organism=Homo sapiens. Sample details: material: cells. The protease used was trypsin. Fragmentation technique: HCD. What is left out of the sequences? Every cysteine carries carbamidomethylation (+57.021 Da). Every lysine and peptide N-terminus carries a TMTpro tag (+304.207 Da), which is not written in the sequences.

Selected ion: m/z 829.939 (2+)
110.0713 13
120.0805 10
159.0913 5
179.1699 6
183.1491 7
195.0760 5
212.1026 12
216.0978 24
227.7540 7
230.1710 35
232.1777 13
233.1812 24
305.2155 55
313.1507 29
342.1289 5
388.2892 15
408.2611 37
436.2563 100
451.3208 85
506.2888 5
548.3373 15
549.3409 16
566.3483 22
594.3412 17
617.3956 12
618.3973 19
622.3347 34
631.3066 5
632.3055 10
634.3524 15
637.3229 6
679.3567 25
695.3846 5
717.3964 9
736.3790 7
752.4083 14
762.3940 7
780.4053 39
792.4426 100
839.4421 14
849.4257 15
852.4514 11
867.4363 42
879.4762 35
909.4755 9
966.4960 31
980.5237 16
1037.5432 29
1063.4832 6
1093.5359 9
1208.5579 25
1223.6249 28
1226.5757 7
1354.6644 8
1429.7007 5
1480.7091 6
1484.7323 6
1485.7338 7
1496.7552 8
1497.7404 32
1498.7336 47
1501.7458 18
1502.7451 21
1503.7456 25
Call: MWGTSPEDK
P(correct): 0.99
PTMs: only the fixed ones | Formula: C61[13C]14H117N13[15N]4O22S | Calculated monoisotopic mass: 1657.8631 Da | Matched intensity: 59% | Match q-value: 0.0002 | From protein: mRNA (2'-O-methyladenosine-N(6)-)-methyltransferase (PCIF1, Q9H4Z3) | Position in protein: 155-163 | Protein's organism: Homo sapiens | Order not shown by the fragments: none
Interpreted peaks: 159.0913 imm W | 305.2155 tag ion | 342.1289 internal-PED | 408.2611 a1+ | 436.2563 b1+ | 451.3208 y1+ | 548.3373 y2-H2O+ | 566.3483 y2+ | 594.3412 a2+ | 622.3347 b2+ | 679.3567 b3+ | 695.3846 y3+ | 752.4083 a4+ | 762.3940 b4-H2O+ | 780.4053 b4+ | 792.4426 y4+ | 839.4421 a5+ | 849.4257 b5-H2O+ | 867.4363 b5+ | 879.4762 y5+ | 980.5237 y6+ | 1037.5432 y7+ | 1093.5359 b7+ | 1208.5579 b8+ | 1223.6249 y8+